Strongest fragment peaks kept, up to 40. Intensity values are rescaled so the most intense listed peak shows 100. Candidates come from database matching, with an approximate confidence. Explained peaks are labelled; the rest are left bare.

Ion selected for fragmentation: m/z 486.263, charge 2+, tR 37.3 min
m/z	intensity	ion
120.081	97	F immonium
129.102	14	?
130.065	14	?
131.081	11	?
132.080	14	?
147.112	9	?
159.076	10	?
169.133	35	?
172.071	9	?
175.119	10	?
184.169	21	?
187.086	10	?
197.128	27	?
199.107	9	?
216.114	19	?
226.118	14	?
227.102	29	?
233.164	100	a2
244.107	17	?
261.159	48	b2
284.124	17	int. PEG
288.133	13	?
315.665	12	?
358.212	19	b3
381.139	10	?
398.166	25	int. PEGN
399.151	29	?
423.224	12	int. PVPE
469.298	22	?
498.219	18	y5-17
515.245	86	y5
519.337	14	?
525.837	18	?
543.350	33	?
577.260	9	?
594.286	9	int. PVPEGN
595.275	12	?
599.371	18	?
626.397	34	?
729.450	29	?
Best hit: LFPVPEGNV, fairly high
Mods: none; Chemical formula: C46H70N10O13; Monoisotopic mass: 970.5124 Da; Share of listed intensity explained: 45%; Backbone bonds with an ion: 3 of 8; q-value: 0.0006

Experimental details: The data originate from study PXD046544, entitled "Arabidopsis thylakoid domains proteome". Source organism: Arabidopsis thaliana. Sample conditions: strain: Col-0; genotype: wild type; material: thylakoid stroma lamellae fraction. Proteins were proteolysed with trypsin. These are HCD spectra acquired on Q Exactive.